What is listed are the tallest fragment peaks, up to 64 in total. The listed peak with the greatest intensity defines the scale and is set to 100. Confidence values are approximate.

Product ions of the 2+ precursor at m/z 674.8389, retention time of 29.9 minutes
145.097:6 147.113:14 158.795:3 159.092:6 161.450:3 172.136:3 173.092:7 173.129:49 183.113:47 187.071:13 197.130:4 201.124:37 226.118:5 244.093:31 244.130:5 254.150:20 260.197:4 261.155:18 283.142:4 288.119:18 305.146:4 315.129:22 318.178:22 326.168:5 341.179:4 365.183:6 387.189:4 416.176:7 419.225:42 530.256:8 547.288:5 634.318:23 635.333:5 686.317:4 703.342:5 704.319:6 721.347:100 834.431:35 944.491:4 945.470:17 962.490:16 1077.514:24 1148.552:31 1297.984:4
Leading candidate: VTADQISSQTGNK 0.99
PTMs: none
Calculated monoisotopic mass: 1347.6630 Da
Intensity explained: 90%
From protein: 2,4-dienoyl-CoA reductase [(3E)-enoyl-CoA-producing], mitochondrial (DECR1, F6YPT0)
Peak annotations:
int TA-CO 145.097
y1 147.113
int TA 173.092
a2 173.129
b2-H2O 183.113
int AD 187.071
b2 201.124
int DQ 244.093
y2-NH3 244.130
b3-H2O 254.150
y2 261.155
int TAD 288.119
int ADQ 315.129
y3 318.178
b4 387.189
int TADQ 416.176
y4 419.225
y5-NH3 530.256
y5 547.288
y6 634.318
y7-H2O 703.342
y7-NH3 704.319
y7 721.347
y8 834.431
y9-NH3 945.470
y9 962.490
y10 1077.514
y11 1148.552

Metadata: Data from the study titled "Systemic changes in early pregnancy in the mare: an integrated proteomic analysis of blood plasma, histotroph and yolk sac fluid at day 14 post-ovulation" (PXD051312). Sample species: Equus caballus. Proteins were subjected to digestion with trypsin. Spectra were acquired by HCD fragmentation.